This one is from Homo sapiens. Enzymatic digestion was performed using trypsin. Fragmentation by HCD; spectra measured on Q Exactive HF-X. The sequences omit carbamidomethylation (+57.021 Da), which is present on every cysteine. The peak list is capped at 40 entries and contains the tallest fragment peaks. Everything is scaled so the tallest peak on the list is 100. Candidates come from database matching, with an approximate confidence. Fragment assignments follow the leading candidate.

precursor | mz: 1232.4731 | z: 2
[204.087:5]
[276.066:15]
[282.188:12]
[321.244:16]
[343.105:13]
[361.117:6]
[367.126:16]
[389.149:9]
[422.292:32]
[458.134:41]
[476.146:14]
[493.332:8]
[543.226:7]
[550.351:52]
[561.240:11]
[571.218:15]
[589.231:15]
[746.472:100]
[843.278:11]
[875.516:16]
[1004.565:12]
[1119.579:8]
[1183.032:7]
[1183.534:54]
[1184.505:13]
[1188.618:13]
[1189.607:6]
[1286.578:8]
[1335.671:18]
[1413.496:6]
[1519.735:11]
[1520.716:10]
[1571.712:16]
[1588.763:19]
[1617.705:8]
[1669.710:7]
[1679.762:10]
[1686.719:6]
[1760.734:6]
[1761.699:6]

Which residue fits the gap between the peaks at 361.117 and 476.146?
Observed 115.029, residue mass 115.027, matched to aspartate (D).

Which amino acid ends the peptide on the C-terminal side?
Lysine [K].

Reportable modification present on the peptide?
Yes. Modification entry: phosphorylation on S7, phosphorylation on S10 and a SILAC label on K21.

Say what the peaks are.
y3+ +GIK(+4): 321.244
y4+ +T: 422.292
y5+ +A: 493.332
y6+ +G: 550.351
y8+ +PV: 746.472
y9+ +E: 875.516
y10+ +E: 1004.565
y11+ +D: 1119.579
y12+ +S(ph): 1286.578
b3+ +EAC: 361.117
b4+ +D: 476.146
b5+ +L: 589.231
y12-H3PO4+: 1188.618
y13-H3PO4+: 1335.671
y15-H3PO4+: 1617.705
b3-H2O+: 343.105
b4-H2O+: 458.134
b5-H2O+: 571.218
internal-CD: 276.066
internal-CDL: 389.149

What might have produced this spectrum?
* EACDLCS(ph)DFS(ph)DEEPVGATGIK(+4) | 0.99

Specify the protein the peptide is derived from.
DNA excision repair protein ERCC-6-like 2 (ERCC6L2, Q5T890), residues 749 to 769.

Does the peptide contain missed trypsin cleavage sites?
No missed sites.